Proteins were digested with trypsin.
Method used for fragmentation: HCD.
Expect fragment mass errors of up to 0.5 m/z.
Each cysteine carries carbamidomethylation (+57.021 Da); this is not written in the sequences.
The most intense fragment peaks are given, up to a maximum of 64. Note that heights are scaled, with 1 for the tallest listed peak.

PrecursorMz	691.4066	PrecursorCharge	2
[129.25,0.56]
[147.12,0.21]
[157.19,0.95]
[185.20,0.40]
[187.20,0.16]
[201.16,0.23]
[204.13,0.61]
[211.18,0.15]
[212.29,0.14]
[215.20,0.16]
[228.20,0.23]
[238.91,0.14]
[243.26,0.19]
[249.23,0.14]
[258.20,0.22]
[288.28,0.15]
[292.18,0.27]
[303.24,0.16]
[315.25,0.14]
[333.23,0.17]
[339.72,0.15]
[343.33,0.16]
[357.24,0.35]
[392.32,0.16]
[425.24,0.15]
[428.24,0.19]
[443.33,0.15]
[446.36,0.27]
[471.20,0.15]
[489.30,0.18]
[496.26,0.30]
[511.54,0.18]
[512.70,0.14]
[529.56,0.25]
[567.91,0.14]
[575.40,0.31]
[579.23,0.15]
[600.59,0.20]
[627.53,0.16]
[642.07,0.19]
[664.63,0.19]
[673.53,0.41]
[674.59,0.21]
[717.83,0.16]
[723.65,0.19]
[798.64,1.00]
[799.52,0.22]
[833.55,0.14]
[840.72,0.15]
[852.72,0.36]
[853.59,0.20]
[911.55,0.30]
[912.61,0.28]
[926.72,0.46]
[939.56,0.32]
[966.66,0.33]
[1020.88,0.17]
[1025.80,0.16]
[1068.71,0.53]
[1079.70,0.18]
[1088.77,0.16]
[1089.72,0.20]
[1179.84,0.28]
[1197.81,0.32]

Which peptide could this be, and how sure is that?
VGAEVKPGDILVGK
Reliability: 99%

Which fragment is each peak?
147.12 y1, 204.13 y2, 303.24 y3, 529.56 y5, 798.64 y8, 926.72 y9, 1025.80 y10, 642.07 y13(2+), 157.19 b2, 228.20 b3, 357.24 b4, 966.66 b10, 1079.70 b11, 187.20 y2-NH3, 511.54 y5-H2O, 129.25 a2, 799.52 y8+i

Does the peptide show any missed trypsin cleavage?
None present.

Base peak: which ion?
m/z: 798.64 | Ion: y8 | Description: the last 8 residues (PGDILVGK), charge 1+